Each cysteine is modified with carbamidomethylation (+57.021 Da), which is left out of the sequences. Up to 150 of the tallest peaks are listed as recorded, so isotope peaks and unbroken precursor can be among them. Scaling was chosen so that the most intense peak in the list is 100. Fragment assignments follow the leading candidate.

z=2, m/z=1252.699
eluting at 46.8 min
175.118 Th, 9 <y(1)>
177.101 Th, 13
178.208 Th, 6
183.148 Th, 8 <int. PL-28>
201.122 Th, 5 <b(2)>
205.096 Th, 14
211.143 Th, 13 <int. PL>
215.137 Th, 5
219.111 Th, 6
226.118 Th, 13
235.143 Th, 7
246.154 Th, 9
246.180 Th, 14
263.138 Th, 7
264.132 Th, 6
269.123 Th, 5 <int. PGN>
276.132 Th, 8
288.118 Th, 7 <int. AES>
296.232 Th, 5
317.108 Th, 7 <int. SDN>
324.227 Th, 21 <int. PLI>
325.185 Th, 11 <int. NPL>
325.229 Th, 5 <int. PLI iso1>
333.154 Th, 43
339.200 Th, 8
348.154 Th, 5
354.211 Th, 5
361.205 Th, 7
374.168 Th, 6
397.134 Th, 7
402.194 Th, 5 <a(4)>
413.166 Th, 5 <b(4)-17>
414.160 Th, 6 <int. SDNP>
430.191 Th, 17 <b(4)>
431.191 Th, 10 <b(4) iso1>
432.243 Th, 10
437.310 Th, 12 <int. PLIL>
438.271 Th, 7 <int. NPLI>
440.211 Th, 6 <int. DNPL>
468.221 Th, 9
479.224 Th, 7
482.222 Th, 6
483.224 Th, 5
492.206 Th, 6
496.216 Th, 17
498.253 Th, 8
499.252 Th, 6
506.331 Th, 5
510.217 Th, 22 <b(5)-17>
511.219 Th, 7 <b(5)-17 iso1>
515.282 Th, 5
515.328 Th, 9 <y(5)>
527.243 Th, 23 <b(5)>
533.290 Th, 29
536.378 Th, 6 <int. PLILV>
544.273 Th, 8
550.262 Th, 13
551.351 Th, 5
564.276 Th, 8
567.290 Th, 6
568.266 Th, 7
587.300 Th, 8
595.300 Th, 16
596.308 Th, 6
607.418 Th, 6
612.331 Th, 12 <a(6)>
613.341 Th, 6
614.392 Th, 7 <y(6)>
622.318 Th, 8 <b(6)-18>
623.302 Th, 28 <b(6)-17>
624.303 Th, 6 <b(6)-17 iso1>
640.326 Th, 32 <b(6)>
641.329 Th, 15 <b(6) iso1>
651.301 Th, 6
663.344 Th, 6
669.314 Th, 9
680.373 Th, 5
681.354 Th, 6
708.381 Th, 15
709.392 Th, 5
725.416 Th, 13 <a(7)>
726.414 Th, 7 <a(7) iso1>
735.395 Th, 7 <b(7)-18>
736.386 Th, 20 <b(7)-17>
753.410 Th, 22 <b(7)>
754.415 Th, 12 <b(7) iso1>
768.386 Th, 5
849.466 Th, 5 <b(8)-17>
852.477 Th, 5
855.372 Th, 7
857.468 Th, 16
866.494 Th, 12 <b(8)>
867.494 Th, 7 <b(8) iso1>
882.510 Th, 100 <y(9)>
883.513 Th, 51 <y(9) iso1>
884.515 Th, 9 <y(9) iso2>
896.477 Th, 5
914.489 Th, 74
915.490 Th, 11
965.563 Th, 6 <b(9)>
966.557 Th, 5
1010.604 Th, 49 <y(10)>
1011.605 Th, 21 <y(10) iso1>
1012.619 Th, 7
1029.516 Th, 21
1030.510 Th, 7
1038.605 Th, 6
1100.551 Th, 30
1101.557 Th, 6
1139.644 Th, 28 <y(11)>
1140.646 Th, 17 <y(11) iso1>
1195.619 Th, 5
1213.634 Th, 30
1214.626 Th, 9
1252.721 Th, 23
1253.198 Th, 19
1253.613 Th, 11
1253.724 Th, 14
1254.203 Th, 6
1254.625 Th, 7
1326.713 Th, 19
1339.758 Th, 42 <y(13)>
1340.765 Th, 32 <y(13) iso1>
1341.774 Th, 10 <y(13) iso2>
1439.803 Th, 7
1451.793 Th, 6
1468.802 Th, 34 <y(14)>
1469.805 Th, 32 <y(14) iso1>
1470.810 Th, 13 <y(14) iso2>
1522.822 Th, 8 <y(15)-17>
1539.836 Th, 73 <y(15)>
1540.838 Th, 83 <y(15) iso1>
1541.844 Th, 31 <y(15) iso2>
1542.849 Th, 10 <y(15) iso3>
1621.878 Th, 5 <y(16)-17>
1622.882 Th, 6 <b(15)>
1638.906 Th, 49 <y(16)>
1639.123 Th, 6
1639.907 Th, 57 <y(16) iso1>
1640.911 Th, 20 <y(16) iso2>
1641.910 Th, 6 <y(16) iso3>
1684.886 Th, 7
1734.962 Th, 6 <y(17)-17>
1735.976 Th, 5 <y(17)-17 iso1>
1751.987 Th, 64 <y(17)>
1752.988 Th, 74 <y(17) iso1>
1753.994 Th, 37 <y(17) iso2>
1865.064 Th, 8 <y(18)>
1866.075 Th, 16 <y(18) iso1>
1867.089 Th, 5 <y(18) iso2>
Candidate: LSDNPLILVAESLEKPGNVGAVLR
Probability correct: 0.99
Modifications: none; Cleavages seen: 15 of 23; Protein match: tRNA/rRNA methyltransferase (SpoU) (Fjoh_2224, A5FHR6); Measured neutral mass: 2503.383 Da; Stretches of unproven order: L1-S2, D3-N4, S12-L13, P16-N18, G20-L23

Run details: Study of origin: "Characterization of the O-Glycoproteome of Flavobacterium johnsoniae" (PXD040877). This sample is of Flavobacterium johnsoniae UW101 origin. Recorded for this sample: strain: UW101; material: soluble fraction; extract: SDS-PAGE gel bands, trypsin digest. The protease here was trypsin. Which instrument? Orbitrap Fusion Lumos.